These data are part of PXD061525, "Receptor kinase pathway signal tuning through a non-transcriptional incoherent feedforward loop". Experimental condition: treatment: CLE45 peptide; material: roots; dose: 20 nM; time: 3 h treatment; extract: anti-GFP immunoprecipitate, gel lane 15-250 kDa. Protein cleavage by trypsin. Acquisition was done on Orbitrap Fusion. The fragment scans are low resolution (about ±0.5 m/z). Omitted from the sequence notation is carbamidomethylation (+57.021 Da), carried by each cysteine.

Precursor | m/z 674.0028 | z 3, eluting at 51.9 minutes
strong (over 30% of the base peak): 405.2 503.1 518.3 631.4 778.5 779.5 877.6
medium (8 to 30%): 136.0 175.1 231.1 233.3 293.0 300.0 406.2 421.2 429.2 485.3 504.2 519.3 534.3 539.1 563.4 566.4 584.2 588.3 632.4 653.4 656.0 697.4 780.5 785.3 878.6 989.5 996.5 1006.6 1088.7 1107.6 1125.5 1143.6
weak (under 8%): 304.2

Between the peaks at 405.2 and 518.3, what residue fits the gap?
Taking the difference yields 113.1, in agreement with leucine or isoleucine (L/I), residue mass 113.1.

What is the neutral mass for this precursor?
2018.987 Da, the result of (m/z minus 1.00728) times 3.

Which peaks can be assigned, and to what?
y1 +R 175.1, y2 +E 304.2, y3 +T 405.2, y4 +L 518.3, y5 +I 631.4, y6 +F 778.5, y7 +V 877.6, y8 +E 1006.6, y9 +T 1107.6, b5 584.2, b6 +I 697.4, b10 1143.6, y8-NH3 989.5, y11-H2O++ 653.4, b5-H2O 566.4, b9-H2O 996.5, b10-H2O 1125.5, b10-H2O++ 563.4, imm. Y 136.0, y3 M+1 406.2, y4 M+1 519.3, y5 M+1 632.4, y6 M+1 779.5, y7 M+1 878.6

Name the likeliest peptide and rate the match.
YGAYEISETEVFILTER, probability 99%

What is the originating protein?
Leucine--tRNA ligase, cytoplasmic (At1g09620, F4I116), residues 317 to 333; the same sequence is also encoded elsewhere (other genes: 4).